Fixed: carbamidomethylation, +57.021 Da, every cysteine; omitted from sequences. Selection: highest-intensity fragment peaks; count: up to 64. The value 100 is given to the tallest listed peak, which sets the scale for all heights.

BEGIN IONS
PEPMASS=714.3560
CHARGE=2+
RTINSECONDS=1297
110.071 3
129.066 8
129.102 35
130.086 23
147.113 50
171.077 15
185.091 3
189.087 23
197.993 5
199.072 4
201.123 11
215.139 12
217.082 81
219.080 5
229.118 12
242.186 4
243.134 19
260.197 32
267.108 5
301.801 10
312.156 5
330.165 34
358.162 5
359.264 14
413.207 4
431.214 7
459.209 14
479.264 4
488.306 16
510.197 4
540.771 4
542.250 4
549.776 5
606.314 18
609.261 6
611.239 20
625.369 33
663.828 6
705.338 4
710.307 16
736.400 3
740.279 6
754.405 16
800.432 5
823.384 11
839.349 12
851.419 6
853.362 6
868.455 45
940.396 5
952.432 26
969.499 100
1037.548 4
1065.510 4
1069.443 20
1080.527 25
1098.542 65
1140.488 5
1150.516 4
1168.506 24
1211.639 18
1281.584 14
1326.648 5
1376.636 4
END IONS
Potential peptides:
1) TDLETNEHEVLK (prob. 0.99)
Modifications: none | Molecular formula: C60H98N16O24 | Monoisotopic mass: 1426.6940 Da | Error: +2.4 ppm | Share of listed intensity explained: 83% | Cleavages seen: 11 of 11 | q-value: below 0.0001 | Protein: Nucleoporin POM152 (SMACR_03501, A0A8S8ZKJ1) | Position in protein: 232-243 | Species: Sordaria macrospora | Order not fixed by the main ion series: none
Peak identities: y(1) = 147.113, y(2) = 260.197, y(3) = 359.264, y(4) = 488.306, y(5) = 625.369, y(6) = 754.405, y(7) = 868.455, y(8) = 969.499, y(9) = 1098.542, y(9)²⁺ = 549.776, y(10) = 1211.639, y(10)²⁺ = 606.314, y(11) = 1326.648, y(11)²⁺ = 663.828, b(2) = 217.082, b(3) = 330.165, b(4) = 459.209, b(8) = 940.396, b(9) = 1069.443, b(10) = 1168.506, b(11) = 1281.584, y(1)-H2O = 129.102, y(1)-NH3 = 130.086, y(2)-H2O = 242.186, y(6)-H2O = 736.400, y(7)-NH3 = 851.419, y(9)-H2O = 1080.527, y(9)-H2O²⁺ = 540.771, b(2)-H2O = 199.072, b(3)-H2O = 312.156, b(5)-H2O = 542.250, b(10)-H2O = 1150.516, a(2) = 189.087, a(4) = 431.214, p-H2O²⁺ = 705.338, DL-CO internal = 201.123, LE-CO internal = 215.139, DL internal = 229.118, LE internal = 243.134, EH internal = 267.108, DLE internal = 358.162, HEVL internal = 479.264, NEHE internal = 510.197, Imm-H = 110.071

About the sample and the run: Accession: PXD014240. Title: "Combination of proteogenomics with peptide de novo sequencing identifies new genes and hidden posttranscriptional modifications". Sample origin: Sordaria macrospora. Sample conditions: strain: R19027 (wild type); genotype: wild type; genome: PRJNA391581; material: mycelium; time: 7 days; medium: BMM liquid medium; method: trypsin digestion, pH 8. enzyme=trypsin.